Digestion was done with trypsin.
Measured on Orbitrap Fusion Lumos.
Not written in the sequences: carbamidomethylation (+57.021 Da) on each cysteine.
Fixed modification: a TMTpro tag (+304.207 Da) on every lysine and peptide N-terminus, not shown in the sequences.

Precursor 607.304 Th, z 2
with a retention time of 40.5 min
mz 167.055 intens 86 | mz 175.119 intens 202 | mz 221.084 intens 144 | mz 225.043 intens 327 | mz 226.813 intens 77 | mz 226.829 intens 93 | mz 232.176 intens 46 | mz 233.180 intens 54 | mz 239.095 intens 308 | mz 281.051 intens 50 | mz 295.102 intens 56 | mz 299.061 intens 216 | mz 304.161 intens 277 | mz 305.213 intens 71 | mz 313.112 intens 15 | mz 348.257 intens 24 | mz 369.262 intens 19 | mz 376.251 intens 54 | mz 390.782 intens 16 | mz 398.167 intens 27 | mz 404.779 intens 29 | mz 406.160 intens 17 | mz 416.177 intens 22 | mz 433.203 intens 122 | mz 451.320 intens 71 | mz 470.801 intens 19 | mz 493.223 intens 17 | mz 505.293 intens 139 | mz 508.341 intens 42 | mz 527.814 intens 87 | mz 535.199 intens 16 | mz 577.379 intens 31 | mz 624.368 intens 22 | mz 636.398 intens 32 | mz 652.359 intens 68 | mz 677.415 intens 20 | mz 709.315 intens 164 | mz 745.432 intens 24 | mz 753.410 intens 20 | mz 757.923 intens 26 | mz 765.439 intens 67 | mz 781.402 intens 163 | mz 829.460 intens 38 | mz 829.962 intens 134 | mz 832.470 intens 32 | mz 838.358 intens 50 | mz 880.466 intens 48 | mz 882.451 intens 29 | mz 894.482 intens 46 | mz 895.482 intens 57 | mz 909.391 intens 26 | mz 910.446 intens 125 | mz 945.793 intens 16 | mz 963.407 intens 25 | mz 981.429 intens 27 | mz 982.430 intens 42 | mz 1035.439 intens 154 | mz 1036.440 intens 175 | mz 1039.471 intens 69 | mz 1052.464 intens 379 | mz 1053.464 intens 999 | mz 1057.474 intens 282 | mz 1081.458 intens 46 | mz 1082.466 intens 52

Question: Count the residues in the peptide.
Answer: It has 7 residues.

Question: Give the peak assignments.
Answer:
304.161  y2
175.119  y1
709.315  y5
781.402  b4
505.293  b2
910.446  b5
433.203  y3
305.213  tag ion
652.359  b3
376.251  b1
838.358  y6
882.451  a5
348.257  a1
416.177  y3-NH3
624.368  a3
753.410  a4
406.160  internal Q(deam)FE
535.199  internal Q(deam)FEE

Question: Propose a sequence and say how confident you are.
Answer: {"AQ(deam)FEEER": "very high"}

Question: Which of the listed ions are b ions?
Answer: b1, b2, b3, b4 and b5.

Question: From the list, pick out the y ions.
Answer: y1, y2, y3, y5 and y6.